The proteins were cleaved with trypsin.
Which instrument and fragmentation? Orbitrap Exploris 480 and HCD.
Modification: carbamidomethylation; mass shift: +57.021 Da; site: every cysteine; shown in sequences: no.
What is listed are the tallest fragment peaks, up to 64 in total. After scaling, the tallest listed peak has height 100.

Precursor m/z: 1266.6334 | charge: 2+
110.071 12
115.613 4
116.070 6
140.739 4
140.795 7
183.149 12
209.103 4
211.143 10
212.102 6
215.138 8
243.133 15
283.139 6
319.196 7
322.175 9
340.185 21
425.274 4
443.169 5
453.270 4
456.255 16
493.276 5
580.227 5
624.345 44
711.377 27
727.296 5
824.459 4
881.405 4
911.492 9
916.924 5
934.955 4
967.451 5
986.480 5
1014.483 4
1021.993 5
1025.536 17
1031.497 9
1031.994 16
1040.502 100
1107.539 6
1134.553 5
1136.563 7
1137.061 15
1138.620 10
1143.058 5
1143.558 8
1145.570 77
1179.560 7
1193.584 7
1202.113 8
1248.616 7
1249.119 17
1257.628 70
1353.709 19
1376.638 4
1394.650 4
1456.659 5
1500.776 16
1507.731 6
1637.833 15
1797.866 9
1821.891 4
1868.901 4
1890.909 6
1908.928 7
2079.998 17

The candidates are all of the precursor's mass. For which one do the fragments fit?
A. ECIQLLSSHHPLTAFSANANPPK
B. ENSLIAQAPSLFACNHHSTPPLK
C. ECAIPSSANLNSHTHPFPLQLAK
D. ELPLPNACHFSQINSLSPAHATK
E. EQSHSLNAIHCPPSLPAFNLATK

Best fit: D

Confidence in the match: confident
Matched peaks: 110.071 -> imm H; 183.149 -> int. LP-CO; 209.103 -> int. AH; 211.143 -> int. LP; 212.102 -> int. PN; 215.138 -> a2; 243.133 -> b2; 283.139 -> int. PNA; 319.196 -> y3; 322.175 -> b3-H2O; 340.185 -> b3; 425.274 -> a4; 443.169 -> int. PNAC; 453.270 -> b4; 456.255 -> y4; 493.276 -> int. PLPNA; 580.227 -> int. PNACH; 624.345 -> y6; 711.377 -> y7; 727.296 -> int. PNACHF; 824.459 -> y8; 911.492 -> y9; 934.955 -> y17++; 1014.483 -> b9-H2O; 1025.536 -> y10; 1031.497 -> y19-H2O++; 1031.994 -> y19-NH3++; 1040.502 -> y19++; 1107.539 -> b20++; 1134.553 -> b21-NH3++; 1136.563 -> y21-H2O++; 1137.061 -> y21-NH3++; 1138.620 -> y11; 1143.058 -> b21++; 1143.558 -> b21++ M+1; 1145.570 -> y21++; 1179.560 -> b10; 1193.584 -> b22++; 1202.113 -> y22++; 1257.628 -> precursor-H2O++; 1353.709 -> y13; 1376.638 -> b12-H2O; 1394.650 -> b12; 1500.776 -> y14; 1507.731 -> b13; 1637.833 -> y15; 1797.866 -> y16; 1821.891 -> b16; 1868.901 -> y17; 1890.909 -> b17-H2O; 1908.928 -> b17; 2079.998 -> y19